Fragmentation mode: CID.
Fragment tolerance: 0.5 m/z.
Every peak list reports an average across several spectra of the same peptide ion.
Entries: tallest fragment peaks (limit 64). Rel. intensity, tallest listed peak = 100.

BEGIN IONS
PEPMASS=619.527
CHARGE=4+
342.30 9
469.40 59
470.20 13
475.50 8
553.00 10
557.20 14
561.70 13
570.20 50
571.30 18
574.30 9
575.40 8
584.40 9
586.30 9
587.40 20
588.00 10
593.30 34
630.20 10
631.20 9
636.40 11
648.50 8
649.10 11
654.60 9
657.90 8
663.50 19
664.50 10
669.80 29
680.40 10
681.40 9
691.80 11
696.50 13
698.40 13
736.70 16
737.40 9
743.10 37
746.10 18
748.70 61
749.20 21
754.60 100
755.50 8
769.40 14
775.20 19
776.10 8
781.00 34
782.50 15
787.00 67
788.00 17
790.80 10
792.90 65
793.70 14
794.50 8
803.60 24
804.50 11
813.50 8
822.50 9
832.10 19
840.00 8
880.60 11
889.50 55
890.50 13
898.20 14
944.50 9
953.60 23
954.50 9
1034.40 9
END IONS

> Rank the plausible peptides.
1) VDGLHYFSDNKDVDGDQTYMR	very strong, 99%

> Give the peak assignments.
469.40 y3+, 570.20 y4+, 698.40 y5+, 822.50 y14++, 754.60 y19+++, 792.90 y20+++, 1034.40 b9+, 696.50 b12++, 746.10 b13++, 803.60 b14++, 889.50 b16++, 593.30 b16+++, 953.60 b17++, 832.10 b15++ or b7+, 470.20 y3+ isotope, 571.30 y4+ isotope

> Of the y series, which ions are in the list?
y3, y4, y5, y14, y19 and y20.

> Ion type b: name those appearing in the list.
b9, b12, b13, b14, b16 and b17.